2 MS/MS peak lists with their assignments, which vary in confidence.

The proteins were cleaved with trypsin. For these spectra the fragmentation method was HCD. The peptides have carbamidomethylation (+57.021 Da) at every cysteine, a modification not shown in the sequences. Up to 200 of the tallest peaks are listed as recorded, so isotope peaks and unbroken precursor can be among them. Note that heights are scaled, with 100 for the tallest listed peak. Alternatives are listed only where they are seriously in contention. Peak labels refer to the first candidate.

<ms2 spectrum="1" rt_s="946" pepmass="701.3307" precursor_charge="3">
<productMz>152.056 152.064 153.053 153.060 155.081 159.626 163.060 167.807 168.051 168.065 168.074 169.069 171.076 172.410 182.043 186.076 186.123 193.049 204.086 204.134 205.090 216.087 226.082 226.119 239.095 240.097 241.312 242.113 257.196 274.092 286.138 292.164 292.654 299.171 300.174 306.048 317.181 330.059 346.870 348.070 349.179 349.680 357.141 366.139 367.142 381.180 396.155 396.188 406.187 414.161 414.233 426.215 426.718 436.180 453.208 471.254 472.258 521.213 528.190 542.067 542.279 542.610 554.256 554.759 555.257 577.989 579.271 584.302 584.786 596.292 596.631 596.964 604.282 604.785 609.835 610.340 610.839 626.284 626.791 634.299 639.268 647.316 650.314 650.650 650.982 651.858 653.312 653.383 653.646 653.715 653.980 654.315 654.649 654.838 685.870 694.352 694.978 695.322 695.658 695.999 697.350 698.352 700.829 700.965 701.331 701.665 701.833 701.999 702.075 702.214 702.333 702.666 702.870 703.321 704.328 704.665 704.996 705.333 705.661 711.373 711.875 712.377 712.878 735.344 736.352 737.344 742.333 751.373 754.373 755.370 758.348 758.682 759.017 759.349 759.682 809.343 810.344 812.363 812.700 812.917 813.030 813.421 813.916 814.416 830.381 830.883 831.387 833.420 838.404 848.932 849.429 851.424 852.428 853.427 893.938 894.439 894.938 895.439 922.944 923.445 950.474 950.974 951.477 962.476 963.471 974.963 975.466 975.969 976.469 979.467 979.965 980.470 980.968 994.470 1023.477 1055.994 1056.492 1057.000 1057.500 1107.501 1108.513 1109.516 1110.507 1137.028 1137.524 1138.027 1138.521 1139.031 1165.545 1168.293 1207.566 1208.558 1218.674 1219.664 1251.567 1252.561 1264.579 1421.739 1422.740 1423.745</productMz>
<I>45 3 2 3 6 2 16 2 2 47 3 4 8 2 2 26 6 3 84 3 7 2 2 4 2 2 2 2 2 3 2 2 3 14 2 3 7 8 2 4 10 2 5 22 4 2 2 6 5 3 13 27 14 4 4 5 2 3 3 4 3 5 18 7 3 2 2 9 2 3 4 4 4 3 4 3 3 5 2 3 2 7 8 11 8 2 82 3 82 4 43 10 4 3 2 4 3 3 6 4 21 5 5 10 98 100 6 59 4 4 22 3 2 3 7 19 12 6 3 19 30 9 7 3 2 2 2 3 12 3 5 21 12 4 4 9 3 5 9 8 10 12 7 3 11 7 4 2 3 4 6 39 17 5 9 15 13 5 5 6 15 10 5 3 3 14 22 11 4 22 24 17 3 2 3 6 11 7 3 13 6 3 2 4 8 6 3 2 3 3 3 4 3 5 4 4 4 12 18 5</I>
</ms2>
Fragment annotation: 186.123: y2-H2O, 204.134: y2, 240.097: b3-H2O, 242.113: internal-GPS, 292.654: y6++, 299.171: y3-H2O, 300.174: y3-H2O isotope, 317.181: y3, 349.179: y7++, 349.680: y7++ isotope, 357.141: internal-PSGD, 381.180: internal-PGP[+15.9949]P[+15.9949], 396.188: internal-P[+15.9949]GPQ, 414.233: y4, 426.215: y9++, 426.718: y9++ isotope, 453.208: internal-P[+15.9949]GPQG, 471.254: y5, 472.258: y5 isotope, 584.302: y6, 604.282: y13++, 604.785: y13++ isotope, 626.284: b14++, 626.791: b14++ isotope, 653.312: y21+++, 653.646: y21+++ isotope, 653.980: y21+++ 2nd isotope, 654.315: y21+++ 3rd isotope, 695.322: parent-H2O+++, 695.658: parent-NH3+++, 695.999: parent-NH3+++ isotope, 697.350: y7, 698.352: y7 isotope, 701.331: parent+++, 701.665: parent+++ isotope, 701.999: parent+++ 2nd isotope, 702.333: parent+++ 3rd isotope, 703.321: b16++, 737.344: y8-NH3, 754.373: y8, 755.370: y8 isotope, 830.381: y18++, 830.883: y18++ isotope, 831.387: y18++ 2nd isotope, 838.404: b9, 851.424: y9, 852.428: y9 isotope, 853.427: y9 2nd isotope, 894.439: y19++, 894.938: y19++ isotope, 895.439: y19++ 2nd isotope, 922.944: y20++, 923.445: y20++ isotope, 979.467: y21++, 979.965: y21++ isotope, 980.470: y21++ 2nd isotope, 980.968: y21++ 3rd isotope, 1023.477: y11, 1207.566: y13, 1251.567: b14, 1252.561: b14 isotope, 1264.579: y14
Match: GSP[+15.9949]GKP[+15.9949]GPQGPSGDPGP[+15.9949]P[+15.9949]GPP[+15.9949]GK (prob. 0.70); or GSP[+15.9949]GKPGP[+15.9949]QGPSGDPGP[+15.9949]P[+15.9949]GPP[+15.9949]GK (prob. 0.05); or none of these (prob. 0.25)
These differ only in where the modification sits.

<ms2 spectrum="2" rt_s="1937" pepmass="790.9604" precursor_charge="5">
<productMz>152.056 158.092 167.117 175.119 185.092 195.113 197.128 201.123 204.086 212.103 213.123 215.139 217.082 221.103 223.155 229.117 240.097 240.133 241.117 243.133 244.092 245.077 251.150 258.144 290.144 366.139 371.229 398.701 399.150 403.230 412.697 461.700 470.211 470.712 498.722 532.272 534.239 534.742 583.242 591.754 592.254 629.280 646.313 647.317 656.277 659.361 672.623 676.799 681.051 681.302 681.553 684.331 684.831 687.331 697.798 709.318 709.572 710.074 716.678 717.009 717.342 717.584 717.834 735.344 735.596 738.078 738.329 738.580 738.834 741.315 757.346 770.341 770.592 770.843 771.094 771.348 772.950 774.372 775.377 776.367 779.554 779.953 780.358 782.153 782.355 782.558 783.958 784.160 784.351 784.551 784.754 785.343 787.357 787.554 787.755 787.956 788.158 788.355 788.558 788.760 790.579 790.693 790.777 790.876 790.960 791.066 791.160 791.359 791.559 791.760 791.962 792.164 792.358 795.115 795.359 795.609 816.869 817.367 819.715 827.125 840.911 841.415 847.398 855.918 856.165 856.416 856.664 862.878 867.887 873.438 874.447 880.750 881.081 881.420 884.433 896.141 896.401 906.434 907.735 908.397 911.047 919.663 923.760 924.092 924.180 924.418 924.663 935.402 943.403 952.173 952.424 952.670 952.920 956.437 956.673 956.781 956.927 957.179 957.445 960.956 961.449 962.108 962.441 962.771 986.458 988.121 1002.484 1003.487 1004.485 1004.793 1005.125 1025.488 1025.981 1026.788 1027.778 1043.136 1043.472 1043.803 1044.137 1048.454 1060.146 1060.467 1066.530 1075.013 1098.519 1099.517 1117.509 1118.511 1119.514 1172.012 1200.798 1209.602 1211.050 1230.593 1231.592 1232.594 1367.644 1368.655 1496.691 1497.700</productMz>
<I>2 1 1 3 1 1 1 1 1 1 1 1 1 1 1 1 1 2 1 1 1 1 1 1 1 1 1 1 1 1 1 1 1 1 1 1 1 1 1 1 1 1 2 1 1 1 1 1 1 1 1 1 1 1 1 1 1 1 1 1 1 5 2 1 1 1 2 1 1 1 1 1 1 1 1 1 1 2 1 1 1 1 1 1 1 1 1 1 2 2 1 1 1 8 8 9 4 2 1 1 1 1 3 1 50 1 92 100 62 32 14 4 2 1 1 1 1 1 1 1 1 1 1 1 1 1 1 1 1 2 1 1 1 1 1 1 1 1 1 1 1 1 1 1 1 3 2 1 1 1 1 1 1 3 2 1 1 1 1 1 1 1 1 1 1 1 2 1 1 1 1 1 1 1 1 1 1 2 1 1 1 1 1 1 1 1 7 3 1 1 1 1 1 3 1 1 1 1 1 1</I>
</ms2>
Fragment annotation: 158.092: y1-NH3, 175.119: y1, 240.133: b2-H2O, 241.117: b2-NH3, 244.092: internal-DGA, 258.144: b2, 290.144: y2, 371.229: b3, 403.230: y3, 412.697: b7++, 461.700: b8-NH3++, 470.211: b8++, 470.712: b8++ isotope, 498.722: b9++, 532.272: y4, 534.239: b10++, 583.242: b11-NH3++, 591.754: b11++, 592.254: b11++ isotope, 646.313: y5, 647.317: y5 isotope, 656.277: b12++, 684.331: y11++, 684.831: y11++ isotope, 687.331: b6, 697.798: b13-H2O++, 741.315: b14-H2O++, 757.346: y6-NH3, 774.372: y6, 775.377: y6 isotope, 787.357: parent-H2O^5, 787.554: parent-NH3^5, 787.755: parent-NH3^5 isotope, 787.956: parent-NH3^5 2nd isotope, 788.158: parent-NH3^5 3rd isotope, 790.960: parent^5, 791.160: parent^5 isotope, 791.359: parent^5 2nd isotope, 791.559: parent^5 3rd isotope, 840.911: y14++, 841.415: y14++ isotope, 856.416: y7-NH3, 873.438: y7, 874.447: y7 isotope, 880.750: y22+++, 881.081: y22+++ isotope, 881.420: y22+++ 2nd isotope, 907.735: b24+++, 923.760: y23+++, 924.092: y23+++ isotope, 943.403: b17++, 960.956: y16-NH3++, 961.449: y16-NH3++ isotope, 962.108: y24+++, 962.441: y24+++ isotope, 962.771: y24+++ 2nd isotope, 1002.484: y8, 1003.487: y8 isotope, 1004.485: y8 2nd isotope, 1004.793: y26+++, 1005.125: y26+++ isotope, 1026.788: b27+++, 1043.136: y27+++, 1043.472: y27+++ isotope, 1043.803: y27+++ 2nd isotope, 1044.137: y27+++ 3rd isotope, 1117.509: y9, 1118.511: y9 isotope, 1119.514: y9 2nd isotope, 1230.593: y10, 1231.592: y10 isotope, 1232.594: y10 2nd isotope, 1367.644: y11, 1368.655: y11 isotope, 1496.691: y12, 1497.700: y12 isotope
Match: KELN[+0.9840]SNHDGADETSEKEQQEAIEHIDEVQNEIDR (prob. 0.50); or KELNSN[+0.9840]HDGADETSEKEQQEAIEHIDEVQNEIDR (prob. 0.45)
These differ only in where the modification sits.